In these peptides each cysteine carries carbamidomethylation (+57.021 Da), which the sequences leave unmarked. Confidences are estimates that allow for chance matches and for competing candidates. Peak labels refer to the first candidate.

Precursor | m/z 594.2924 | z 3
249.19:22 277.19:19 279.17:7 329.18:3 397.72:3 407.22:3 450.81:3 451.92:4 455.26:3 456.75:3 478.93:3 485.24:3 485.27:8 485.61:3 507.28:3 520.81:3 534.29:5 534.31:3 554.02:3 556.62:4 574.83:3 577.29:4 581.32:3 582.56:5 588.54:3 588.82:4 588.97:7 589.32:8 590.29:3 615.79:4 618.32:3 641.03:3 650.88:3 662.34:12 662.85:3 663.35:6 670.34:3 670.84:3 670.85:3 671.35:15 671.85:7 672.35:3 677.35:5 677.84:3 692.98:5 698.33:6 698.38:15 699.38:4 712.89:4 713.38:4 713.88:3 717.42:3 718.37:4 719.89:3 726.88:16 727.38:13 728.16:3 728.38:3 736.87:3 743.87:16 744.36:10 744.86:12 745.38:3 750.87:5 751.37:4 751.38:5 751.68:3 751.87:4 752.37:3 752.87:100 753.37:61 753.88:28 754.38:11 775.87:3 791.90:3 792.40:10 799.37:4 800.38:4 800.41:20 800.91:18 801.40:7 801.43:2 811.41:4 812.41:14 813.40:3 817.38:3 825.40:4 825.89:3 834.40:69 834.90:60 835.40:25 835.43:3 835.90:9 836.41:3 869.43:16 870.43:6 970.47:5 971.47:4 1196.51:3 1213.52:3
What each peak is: a_2+ (249.19), b_2+ (277.19), y_2+ (329.18), y_11-H2O++ (662.34), y_11++ (671.35), y_5+ (698.38), y_5+ M+1 (699.38), b_12++ (726.88), y_12-H2O++ (743.87), y_12++ (752.87), b_13++ (800.41), b_6+ (811.41), y_6+ (812.41), y_6+ M+1 (813.40), y_13++ (834.40), y_7+ (869.43), y_7+ M+1 (870.43), y_8+ (970.47), y_10+ (1213.52)
Candidate: IYYKDQTGNNRVFY
Match confidence: firm
Alternatives: -
Mods: none | Precursor mass error: -1.5 ppm | Cleavages seen: 10 of 13 | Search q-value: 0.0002 | Protein match: Retinoschisin (RS1, O15537) | Protein positions: 164-177

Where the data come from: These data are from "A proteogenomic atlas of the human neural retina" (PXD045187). Sample species: Homo sapiens. The sample: material: neural retina; clinical group: healthy (no visual impairment). Peptides were produced with chymotrypsin as the protease. Instrument = timsTOF Pro 2. Low-resolution MS/MS; allow 0.5 m/z on fragment masses.